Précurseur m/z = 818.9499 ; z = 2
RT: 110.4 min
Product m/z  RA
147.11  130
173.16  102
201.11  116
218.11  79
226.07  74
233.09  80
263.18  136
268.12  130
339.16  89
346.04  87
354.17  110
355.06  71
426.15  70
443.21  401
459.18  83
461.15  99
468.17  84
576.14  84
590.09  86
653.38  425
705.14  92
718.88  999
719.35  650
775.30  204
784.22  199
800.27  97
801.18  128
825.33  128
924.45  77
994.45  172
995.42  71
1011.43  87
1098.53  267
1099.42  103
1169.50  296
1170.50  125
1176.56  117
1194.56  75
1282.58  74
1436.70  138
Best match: SLPGLASSVGDPLPQKA, 0.99
Modified residues: none | Molecular formula: C72H121N19O24 | Calculated mass: 1635.8832 Da | Protein: Probable ATP-dependent RNA helicase DDX28 (Ddx28, Q9CWT6) | Residues: 524-540 | Taxon: Mus musculus
Identified fragments: 173.16: a2, 201.11: b2, 218.11: y2, 346.04: y3, 426.15: y4-NH3, 443.21: y4, 468.17: b5, 653.38: y6, 718.88: y15++, 775.30: y16++, 825.33: y8, 924.45: y9, 994.45: y10-NH3, 995.42: y10-NH3 13C, 1011.43: y10, 1098.53: y11, 1099.42: y11 13C, 1169.50: y12, 1170.50: y12 13C, 1176.56: b13-H2O, 1194.56: b13, 1282.58: y13, 1436.70: y15

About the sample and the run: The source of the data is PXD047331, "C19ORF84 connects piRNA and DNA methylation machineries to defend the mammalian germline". Origin (species): Mus musculus. Cleavage enzyme: trypsin. Instrument = Orbitrap Fusion Lumos; fragmentation = HCD. The fragment scans are low resolution (about ±0.5 m/z).